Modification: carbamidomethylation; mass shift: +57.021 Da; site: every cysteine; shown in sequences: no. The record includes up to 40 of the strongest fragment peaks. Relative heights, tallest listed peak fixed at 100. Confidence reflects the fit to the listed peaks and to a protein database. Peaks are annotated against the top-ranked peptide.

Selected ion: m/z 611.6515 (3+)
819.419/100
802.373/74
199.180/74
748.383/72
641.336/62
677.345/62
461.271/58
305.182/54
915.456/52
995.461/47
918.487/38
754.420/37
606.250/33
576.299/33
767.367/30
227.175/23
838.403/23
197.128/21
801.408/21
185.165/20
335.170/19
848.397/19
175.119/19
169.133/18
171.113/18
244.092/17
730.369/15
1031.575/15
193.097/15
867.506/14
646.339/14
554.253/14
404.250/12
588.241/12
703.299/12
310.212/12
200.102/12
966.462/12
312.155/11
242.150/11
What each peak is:
- int PV-CO, 169.133
- int VA, 171.113
- int PV, 197.128
- b3, 200.102
- int VAA, 242.150
- int QD, 244.092
- y3, 305.182
- int PVL, 310.212
- int DPV, 312.155
- y4, 404.250
- y5, 461.271
- y6, 576.299
- b6-H2O, 588.241
- b6, 606.250
- y7, 677.345
- b7, 703.299
- y8-H2O, 730.369
- y8, 748.383
- y9-H2O, 801.408
- b8, 802.373
- y9, 819.419
- b9, 915.456
- y10, 918.487
- y11, 1031.575
Possible sequences:
* AAGYQDPVLVAATDGVGTK 99%
Modified residues: none | Formula: C80H129N21O28 | Mass error: +0.6 ppm | Share of listed intensity explained: 64% | Bond coverage: 12 of 18 | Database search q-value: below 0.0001 | Neutral mass: 1831.933 Da
Probable co-eluting peptide: RAGAVADILQAGGVTYDR [z=3] - y1 175.119, y4 554.253, b7 641.336, b8 754.420, y7 767.367, y8 838.403, b9 867.506, y9 966.462

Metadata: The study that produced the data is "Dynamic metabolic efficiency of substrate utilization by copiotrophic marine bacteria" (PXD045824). The study's record names Alteromonas macleodii and Ruegeria pomeroyi DSS-3. Experimental condition: strain: DSS-3; material: cells; medium: acetate. Cleaved with trypsin. Instrument: Orbitrap Fusion.